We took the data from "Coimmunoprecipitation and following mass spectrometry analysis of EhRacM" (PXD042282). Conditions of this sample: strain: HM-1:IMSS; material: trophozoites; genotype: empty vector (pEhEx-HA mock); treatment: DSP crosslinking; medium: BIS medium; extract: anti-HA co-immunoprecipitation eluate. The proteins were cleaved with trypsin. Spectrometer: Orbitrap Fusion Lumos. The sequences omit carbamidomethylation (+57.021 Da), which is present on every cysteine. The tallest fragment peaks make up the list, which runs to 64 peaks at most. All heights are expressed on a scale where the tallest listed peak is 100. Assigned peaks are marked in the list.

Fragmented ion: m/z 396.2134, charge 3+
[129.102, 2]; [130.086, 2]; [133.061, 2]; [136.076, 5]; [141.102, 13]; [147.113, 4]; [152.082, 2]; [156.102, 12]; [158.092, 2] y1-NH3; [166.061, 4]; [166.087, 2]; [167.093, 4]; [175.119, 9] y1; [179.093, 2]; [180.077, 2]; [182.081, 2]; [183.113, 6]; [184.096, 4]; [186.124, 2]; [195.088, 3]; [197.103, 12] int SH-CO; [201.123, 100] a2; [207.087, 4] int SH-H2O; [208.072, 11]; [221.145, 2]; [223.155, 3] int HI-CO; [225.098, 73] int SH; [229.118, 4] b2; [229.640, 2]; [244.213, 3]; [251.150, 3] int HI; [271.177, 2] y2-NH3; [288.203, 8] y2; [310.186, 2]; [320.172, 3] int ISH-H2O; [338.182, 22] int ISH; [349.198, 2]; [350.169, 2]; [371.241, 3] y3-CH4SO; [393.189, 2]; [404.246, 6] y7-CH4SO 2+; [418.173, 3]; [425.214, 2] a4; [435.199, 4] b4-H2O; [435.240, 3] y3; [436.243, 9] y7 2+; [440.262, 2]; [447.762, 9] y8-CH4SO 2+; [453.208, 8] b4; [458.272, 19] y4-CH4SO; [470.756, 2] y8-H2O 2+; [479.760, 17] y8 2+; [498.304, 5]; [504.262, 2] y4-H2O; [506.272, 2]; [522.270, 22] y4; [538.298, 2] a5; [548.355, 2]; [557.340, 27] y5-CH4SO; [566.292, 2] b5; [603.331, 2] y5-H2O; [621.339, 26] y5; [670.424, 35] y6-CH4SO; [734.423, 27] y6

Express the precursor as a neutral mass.
1185.618 Da, calculated as (m/z − 1.00728) × 3.

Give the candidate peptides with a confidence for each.
DISHIVSM(ox)LR - confident

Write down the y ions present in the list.
y1, y2, y3, y4, y5, y6, y7 and y8.

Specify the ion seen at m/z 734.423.
m/z 734.423 is due to y6, that is, the last 6 residues (IVSMLR), charge 1+.